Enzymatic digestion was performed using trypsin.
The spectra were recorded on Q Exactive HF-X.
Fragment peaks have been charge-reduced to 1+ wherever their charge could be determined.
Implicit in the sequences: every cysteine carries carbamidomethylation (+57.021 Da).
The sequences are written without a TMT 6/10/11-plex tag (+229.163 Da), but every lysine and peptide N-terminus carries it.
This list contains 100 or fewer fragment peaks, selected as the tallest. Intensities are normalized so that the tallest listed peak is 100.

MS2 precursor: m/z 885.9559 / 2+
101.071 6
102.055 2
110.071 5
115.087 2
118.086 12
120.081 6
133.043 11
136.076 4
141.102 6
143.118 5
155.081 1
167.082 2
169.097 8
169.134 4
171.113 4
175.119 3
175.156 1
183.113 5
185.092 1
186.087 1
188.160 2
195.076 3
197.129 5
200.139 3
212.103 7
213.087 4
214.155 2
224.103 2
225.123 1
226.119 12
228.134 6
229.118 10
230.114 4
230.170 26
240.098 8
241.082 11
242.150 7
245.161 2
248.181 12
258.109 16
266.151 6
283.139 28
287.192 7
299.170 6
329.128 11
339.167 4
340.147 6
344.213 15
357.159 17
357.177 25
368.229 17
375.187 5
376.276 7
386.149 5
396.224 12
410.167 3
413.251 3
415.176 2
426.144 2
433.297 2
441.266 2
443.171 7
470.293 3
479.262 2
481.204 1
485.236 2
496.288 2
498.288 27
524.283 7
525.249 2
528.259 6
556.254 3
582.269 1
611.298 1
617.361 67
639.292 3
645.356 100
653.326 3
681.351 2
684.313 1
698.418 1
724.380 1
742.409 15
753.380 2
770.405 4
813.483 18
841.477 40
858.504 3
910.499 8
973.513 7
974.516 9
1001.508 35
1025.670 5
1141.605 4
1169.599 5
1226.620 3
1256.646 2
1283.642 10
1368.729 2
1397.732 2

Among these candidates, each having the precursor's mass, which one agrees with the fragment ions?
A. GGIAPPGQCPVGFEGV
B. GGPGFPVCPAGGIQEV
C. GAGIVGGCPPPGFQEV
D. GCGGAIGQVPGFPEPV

B; GGPGFPVCPAGGIQEV. Totals of matched b and y ions: 3 for A, 14 for B, 3 for C and 2 for D.

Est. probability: 0.99
Annotated peaks: 101.07 is Imm-Q; 102.06 is Imm-E; 118.09 is y1; 120.08 is Imm-F; 133.04 is Imm-C(cam); 186.09 is int AGG; 212.10 is int GPG; 226.12 is int PAG; 228.13 is int GGI; 229.12 is y2-H2O; 230.17 is whole tag; 283.14 is int PAGG; 287.19 is b1; 299.17 is int GIQ; 329.13 is int CPA; 344.21 is b2; 357.16 is int PVC; 357.18 is y3-H2O; 375.19 is y3; 386.15 is int CPAG; 396.22 is int PAGGI; 441.27 is b3; 470.29 is a4; 498.29 is b4; 524.28 is int PAGGIQ; 525.25 is int PVCPA; 582.27 is int PVCPAG; 617.36 is a5; 645.36 is b5; 742.41 is b6; 753.38 is y8-NH3; 770.41 is y8; 813.48 is a7; 841.48 is b7; 973.51 is a8; 1001.51 is b8; 1141.61 is a10; 1169.60 is b10; 1226.62 is b11; 1283.64 is b12